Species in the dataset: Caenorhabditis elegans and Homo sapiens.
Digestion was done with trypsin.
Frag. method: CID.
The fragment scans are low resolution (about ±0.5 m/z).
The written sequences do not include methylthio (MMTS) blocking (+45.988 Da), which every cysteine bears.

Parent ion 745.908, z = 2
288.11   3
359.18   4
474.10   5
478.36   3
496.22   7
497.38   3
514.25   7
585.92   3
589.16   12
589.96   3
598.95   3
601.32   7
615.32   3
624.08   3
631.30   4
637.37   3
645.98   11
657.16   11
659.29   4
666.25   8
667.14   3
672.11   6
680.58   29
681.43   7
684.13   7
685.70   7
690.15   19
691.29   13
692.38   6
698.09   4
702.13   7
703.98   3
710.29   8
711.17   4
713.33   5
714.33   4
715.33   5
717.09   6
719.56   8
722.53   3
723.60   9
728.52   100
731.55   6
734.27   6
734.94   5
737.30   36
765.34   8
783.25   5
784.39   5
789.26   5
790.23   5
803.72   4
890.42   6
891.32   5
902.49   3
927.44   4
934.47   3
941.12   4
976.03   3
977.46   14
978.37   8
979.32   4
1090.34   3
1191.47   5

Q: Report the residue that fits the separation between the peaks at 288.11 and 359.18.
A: The spacing comes out at 71.07. That corresponds to alanine (A), residue mass 71.04.

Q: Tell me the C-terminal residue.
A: L/I, leucine or isoleucine.

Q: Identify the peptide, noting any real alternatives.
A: TVVTLSTVTDDARL, 99%

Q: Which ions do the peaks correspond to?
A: 737.30 = p-H2O^2, 680.58 = b(13)^2, 690.15 = y(6), 977.46 = y(9), 589.16 = y(5), 645.98 = y(12)^2, 978.37 = y(9)+i, 514.25 = b(5), 496.22 = b(5)-H2O, 601.32 = b(6), 890.42 = y(8), 1191.47 = y(11), 789.26 = y(7), 474.10 = y(4), 359.18 = y(3), 589.96 = y(5)+i, 1090.34 = y(10), 902.49 = b(9), 288.11 = y(2)

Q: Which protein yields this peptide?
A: Large ribosomal subunit protein eL18 (rpl-18, O45946, Caenorhabditis elegans), residues 79 to 92.